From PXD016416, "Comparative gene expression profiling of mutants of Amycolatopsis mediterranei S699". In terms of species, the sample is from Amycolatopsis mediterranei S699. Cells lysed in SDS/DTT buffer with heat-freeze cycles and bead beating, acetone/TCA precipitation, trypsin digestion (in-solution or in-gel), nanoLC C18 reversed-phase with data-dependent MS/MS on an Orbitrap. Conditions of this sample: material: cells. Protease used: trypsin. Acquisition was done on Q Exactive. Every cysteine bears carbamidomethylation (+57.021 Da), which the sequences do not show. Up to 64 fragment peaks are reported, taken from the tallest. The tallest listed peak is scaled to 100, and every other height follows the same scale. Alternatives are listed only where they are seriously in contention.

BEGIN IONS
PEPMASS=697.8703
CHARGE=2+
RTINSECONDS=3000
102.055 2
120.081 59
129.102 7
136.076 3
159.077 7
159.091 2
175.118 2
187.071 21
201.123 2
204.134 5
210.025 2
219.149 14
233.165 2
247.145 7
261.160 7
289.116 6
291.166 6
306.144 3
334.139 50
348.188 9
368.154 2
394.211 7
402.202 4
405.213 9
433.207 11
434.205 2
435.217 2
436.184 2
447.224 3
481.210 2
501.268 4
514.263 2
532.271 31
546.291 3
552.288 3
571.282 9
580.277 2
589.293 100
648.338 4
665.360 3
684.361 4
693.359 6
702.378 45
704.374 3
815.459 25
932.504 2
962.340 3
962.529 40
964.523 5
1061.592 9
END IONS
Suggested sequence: GEFVFLIGPSGSGK
Confidence in the match: high
Alternatives: none
Modifications: none
Molecular formula: C65H99N15O19
Mass error: +1.3 ppm
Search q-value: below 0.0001
Protein match: Cell division ATP-binding protein FtsE (ftsE, A0A9R0NSD5)
Organism: Amycolatopsis mediterranei
Order taken from the database: G1-E2, G13-K14
Peak labels: 102.055 (imm E); 120.081 (imm F); 129.102 (y1-H2O); 159.077 (a2); 187.071 (b2); 204.134 (y2); 219.149 (internal FV-CO); 233.165 (internal FL-CO); 247.145 (internal FV); 261.160 (internal FL); 289.116 (internal SGSG); 291.166 (y3); 306.144 (a3); 334.139 (b3); 348.188 (y4); 394.211 (internal FVF); 405.213 (a4); 433.207 (b4); 435.217 (y5); 514.263 (y6-H2O); 532.271 (y6); 571.282 (y7-H2O); 580.277 (b5); 589.293 (y7); 665.360 (a6); 684.361 (y8-H2O); 693.359 (b6); 702.378 (y8); 815.459 (y9); 962.529 (y10); 1061.592 (y11)